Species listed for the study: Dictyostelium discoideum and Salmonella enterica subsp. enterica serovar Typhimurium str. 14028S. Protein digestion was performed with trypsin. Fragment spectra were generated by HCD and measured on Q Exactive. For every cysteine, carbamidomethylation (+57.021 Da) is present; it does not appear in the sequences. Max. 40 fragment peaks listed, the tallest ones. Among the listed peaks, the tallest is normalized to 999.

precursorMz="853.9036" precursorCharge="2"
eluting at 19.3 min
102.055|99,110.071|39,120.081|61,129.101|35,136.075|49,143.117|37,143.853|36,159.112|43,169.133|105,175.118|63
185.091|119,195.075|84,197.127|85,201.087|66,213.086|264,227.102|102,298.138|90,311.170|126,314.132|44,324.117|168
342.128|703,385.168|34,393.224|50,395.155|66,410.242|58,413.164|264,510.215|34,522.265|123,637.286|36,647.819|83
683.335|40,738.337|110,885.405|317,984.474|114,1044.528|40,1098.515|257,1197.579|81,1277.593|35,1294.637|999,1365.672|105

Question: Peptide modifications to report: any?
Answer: No reportable modification.

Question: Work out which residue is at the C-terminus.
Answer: R, arginine.

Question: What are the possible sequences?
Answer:
1) DPEAPVNVFTDEFAR: 99%

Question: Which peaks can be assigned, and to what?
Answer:
y1 +R 175.118
y3 +FA 393.224
y4 +E 522.265
y5 +D 637.286
y6 +T 738.337
y7 +F 885.405
y8 +V 984.474
y9 +N 1098.515
y10 +V 1197.579
y11 +P 1294.637
y11^2 647.819
y12 +A 1365.672
y12^2 683.335
b2 +DP 213.086
b3 +E 342.128
b4 +A 413.164
b5 +P 510.215
b2-18 195.075
b3-18 324.117
b4-18 395.155
a2 185.091
a3 314.132
a4 385.168
PV-28 internal 169.133
PV internal 197.127
EA internal 201.087
PE internal 227.102
PEA internal 298.138
PVN internal 311.170
immonium E 102.055
immonium F 120.081

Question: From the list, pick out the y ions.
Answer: y1, y3, y4, y5, y6, y7, y8, y9, y10, y11 and y12.

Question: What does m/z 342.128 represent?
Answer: The annotation at m/z 342.128 is b3, which stands for the first 3 residues (DPE), charge 1+.